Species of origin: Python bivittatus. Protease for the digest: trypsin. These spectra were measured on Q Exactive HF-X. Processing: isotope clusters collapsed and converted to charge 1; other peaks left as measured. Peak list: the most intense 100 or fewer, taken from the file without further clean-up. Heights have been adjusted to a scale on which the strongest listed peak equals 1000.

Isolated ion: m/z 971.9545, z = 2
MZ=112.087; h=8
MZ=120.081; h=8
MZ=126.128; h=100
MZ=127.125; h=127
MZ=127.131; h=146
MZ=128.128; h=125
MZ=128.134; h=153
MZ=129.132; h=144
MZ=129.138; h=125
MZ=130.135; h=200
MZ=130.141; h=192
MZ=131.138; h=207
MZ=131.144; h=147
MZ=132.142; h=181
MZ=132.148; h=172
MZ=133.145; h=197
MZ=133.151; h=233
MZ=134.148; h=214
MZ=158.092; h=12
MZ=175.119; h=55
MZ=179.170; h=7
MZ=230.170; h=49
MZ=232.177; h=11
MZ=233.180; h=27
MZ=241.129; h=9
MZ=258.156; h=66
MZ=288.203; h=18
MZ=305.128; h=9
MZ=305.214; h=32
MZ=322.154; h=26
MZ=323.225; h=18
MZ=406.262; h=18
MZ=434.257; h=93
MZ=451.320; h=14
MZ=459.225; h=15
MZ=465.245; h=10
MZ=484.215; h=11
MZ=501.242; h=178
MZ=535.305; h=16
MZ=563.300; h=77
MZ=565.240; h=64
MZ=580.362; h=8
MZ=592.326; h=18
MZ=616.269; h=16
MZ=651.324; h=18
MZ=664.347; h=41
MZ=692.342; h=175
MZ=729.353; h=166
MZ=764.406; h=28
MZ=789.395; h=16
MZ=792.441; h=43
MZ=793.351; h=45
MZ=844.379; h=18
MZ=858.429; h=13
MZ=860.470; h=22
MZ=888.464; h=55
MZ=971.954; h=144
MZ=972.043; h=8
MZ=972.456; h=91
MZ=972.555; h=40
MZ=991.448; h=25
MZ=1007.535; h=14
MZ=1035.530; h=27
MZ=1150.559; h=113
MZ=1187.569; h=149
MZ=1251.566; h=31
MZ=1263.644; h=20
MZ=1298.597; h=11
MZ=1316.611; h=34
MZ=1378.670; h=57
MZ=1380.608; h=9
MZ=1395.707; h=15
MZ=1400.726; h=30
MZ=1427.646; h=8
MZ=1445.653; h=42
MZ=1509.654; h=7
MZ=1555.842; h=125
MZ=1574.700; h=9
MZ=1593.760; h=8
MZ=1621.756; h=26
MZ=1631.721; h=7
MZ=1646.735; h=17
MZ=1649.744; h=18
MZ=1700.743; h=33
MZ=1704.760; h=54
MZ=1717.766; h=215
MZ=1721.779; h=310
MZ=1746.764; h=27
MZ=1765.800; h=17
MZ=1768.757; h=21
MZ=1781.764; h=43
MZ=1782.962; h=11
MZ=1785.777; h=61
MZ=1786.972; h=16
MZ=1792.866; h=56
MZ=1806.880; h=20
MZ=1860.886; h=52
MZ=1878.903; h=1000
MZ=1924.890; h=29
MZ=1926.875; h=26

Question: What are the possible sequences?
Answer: [+304.2071]-EEEPVFDIDNEM[+15.9949]R 99%

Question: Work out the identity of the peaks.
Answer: 112.087 [imm. R-NH3] | 120.081 [imm. F] | 126.128 [reporter ion] | 127.125 [reporter ion] | 127.131 [reporter ion] | 128.128 [reporter ion] | 128.134 [reporter ion] | 129.132 [reporter ion] | 129.138 [reporter ion] | 130.135 [reporter ion] | 130.141 [reporter ion] | 131.138 [reporter ion] | 131.144 [reporter ion] | 132.142 [reporter ion] | 132.148 [reporter ion] | 133.145 [reporter ion] | 133.151 [reporter ion] | 134.148 [reporter ion] | 158.092 [y1-NH3] | 175.119 [y1] | 258.156 [y2-CH4SO] | 305.128 [y2-NH3] | 305.214 [cleaved tag] | 322.154 [y2] | 406.262 [a1] | 434.257 [b1] | 459.225 [int. PVFD] | 501.242 [y4-CH4SO] | 535.305 [a2] | 563.300 [b2] | 565.240 [y4] | 616.269 [y5-CH4SO] | 664.347 [a3] | 692.342 [b3] | 729.353 [y6-CH4SO] | 789.395 [b4] | 793.351 [y6] | 844.379 [y7-CH4SO] | 860.470 [a5] | 888.464 [b5] | 971.954 [prec(2+)] | 972.456 [prec(2+) M+1] | 991.448 [y8-CH4SO] | 1007.535 [a6] | 1035.530 [b6] | 1150.559 [b7] | 1187.569 [y10-CH4SO] | 1251.566 [y10] | 1263.644 [b8] | 1316.611 [y11-CH4SO] | 1378.670 [b9] | 1380.608 [y11] | 1445.653 [y12-CH4SO] | 1509.654 [y12] | 1593.760 [a11] | 1621.756 [b11]

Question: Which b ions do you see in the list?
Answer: b1, b2, b3, b4, b5, b6, b7, b8, b9 and b11.